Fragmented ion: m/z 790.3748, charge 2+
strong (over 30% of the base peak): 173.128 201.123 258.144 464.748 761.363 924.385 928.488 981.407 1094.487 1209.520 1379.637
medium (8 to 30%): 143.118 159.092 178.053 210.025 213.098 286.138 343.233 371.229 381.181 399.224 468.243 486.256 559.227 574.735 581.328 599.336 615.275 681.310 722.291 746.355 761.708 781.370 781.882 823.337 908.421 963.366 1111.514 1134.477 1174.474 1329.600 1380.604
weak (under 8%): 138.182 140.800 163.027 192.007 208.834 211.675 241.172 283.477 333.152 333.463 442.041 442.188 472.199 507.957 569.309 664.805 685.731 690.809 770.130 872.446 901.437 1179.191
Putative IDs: {"SIGIDLGTTYSC[Carbamidomethyl]VGH": "confident, 99%"}
PTMs: carbamidomethylation on C12
Precursor mass error: +0.2 ppm
Matched intensity: 63%
Backbone bonds with an ion: 11 of 14
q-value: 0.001
Measured neutral mass: 1578.735 Da
Peptide ends: one end was not made by the enzyme
Order not shown by the fragments: S1-I2, C12-V13, G14-H15
Fragment assignments:
a2: 173.128
b2: 201.123
y2: 213.098
b3: 258.144
internal-GID: 286.138
a4: 343.233
b4: 371.229
internal-IGID: 399.224
b5-H2O: 468.243
y4: 472.199
b5: 486.256
y5: 559.227
b6-H2O: 581.328
b6: 599.336
y13-H2O^2: 681.310
y6: 722.291
parent-H2O^2: 781.370
y7: 823.337
y8: 924.385
y9: 981.407
y10: 1094.487
y11: 1209.520
y13: 1379.637

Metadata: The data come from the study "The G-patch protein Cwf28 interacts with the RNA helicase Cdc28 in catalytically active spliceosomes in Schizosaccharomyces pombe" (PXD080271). Sample: Schizosaccharomyces pombe. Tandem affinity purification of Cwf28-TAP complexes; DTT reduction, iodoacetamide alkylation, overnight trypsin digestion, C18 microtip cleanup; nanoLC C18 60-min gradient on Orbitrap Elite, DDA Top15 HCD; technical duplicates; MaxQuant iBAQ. Recorded for this sample: strain: h- cwf28-TAP::KanMX4; genotype: Cwf28 C-terminally TAP-tagged; material: tandem affinity purification eluate from cells; treatment: bait: Cwf28-TAP; medium: YE + 5S, 32 °C; extract: tandem affinity purification, tryptic digest. The peptides result from digestion with trypsin. Run on LTQ Orbitrap Elite, fragmented with HCD.